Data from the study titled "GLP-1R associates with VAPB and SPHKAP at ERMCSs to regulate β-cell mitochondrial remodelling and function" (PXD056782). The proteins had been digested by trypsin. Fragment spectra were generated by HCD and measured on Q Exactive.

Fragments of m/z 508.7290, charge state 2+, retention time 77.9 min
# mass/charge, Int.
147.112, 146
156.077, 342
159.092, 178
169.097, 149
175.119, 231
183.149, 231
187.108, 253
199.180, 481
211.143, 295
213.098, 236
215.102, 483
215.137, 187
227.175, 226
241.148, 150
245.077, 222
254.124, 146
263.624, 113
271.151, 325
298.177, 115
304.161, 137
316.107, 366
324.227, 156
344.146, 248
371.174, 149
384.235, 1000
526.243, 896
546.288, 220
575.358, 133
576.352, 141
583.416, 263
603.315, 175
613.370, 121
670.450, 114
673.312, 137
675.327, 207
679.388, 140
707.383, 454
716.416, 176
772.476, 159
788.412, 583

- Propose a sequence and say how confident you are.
  - VDEFPLCGH: 0.99

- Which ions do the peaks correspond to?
  y1+ at 156.077; y2+ at 213.098; y3+ at 316.107; y5+ at 526.243; y5++ at 263.624; y6+ at 673.312; b2+ at 215.102; b3+ at 344.146; a2+ at 187.108; int PLCG at 371.174

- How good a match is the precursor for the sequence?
  Taking 508.7289 as the calculated m/z, the error equals +0.1 ppm.

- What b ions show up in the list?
  b2 and b3.

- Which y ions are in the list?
  y1, y2, y3, y5 and y6.